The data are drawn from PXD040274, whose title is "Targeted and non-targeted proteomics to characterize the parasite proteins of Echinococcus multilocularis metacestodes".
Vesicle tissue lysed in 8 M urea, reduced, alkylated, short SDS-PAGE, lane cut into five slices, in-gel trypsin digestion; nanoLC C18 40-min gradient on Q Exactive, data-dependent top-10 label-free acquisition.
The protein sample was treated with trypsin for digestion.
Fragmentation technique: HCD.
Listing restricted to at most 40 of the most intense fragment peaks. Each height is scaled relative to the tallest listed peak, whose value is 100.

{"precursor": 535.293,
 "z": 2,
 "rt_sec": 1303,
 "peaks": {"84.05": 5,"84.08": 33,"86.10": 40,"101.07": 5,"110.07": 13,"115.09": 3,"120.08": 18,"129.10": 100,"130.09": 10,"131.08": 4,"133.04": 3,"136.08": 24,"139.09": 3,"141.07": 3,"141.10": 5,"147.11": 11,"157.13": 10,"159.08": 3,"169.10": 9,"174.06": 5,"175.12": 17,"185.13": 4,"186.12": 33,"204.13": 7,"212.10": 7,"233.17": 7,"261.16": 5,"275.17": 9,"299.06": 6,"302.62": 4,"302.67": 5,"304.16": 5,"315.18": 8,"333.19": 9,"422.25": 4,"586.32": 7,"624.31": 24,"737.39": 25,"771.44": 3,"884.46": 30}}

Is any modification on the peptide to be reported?
Modifications to report: none.

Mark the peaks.
175.12 → y1
624.31 → y5
737.39 → y6
884.46 → y7
186.12 → b2
333.19 → b3
169.10 → b2-NH3
315.18 → b3-H2O
233.17 → FL-CO internal
261.16 → FL internal
84.08 → imm. K-NH3
86.10 → imm. L/I
120.08 → imm. F

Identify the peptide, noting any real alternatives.
GKFLSNTFR [confident]

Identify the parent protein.
Synaptic glycoprotein sc2 (EmuJ_001150000, A0A068YFZ0), residues 54 to 62.

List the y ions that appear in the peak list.
y1, y5, y6 and y7.

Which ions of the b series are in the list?
b2 and b3.